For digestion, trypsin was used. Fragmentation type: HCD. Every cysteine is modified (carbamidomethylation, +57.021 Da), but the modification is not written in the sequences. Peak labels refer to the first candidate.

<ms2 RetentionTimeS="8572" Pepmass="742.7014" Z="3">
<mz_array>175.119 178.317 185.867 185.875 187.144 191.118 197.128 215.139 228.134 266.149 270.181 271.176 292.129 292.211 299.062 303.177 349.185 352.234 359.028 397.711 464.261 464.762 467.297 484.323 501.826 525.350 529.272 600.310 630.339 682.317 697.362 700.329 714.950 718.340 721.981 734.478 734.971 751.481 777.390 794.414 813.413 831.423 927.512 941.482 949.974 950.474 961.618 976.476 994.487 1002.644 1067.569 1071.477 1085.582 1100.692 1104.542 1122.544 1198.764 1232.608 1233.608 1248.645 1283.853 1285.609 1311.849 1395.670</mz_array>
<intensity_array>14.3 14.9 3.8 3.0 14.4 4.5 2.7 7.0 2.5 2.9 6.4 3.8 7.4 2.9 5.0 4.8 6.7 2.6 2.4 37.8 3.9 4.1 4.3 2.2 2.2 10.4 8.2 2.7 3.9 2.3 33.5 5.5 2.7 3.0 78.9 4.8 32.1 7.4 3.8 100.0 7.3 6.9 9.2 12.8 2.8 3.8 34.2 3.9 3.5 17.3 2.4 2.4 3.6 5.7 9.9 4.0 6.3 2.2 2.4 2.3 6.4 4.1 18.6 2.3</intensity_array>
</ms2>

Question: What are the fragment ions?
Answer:
| m/z | ion |
|---|---|
| 175.119 | y1 |
| 303.177 | y2 |
| 529.272 | y4 |
| 600.310 | y5 |
| 697.362 | y6 |
| 349.185 | y6(2+) |
| 794.414 | y7 |
| 397.711 | y7(2+) |
| 941.482 | y8 |
| 1104.542 | y9 |
| 1232.608 | y10 |
| 1395.670 | y11 |
| 215.139 | b2 |
| 718.340 | b6 |
| 831.423 | b7 |
| 994.487 | b8 |
| 1122.544 | b9 |
| 1285.609 | b10 |
| 777.390 | y7-NH3 |
| 197.128 | b2-H2O |
| 700.329 | b6-H2O |
| 813.413 | b7-H2O |
| 976.476 | b8-H2O |
| 187.144 | a2 |
| 266.149 | PPA internal |
| 292.129 | YQ internal |
| 1233.608 | y10 iso1 |

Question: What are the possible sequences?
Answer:
1. TLSETWLYQYFPPAPEQR	high

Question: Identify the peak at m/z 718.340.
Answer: The peak at m/z 718.340 is assigned to b6, which represents the first 6 residues (TLSETW), charge 1+.

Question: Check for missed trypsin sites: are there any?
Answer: No site was missed.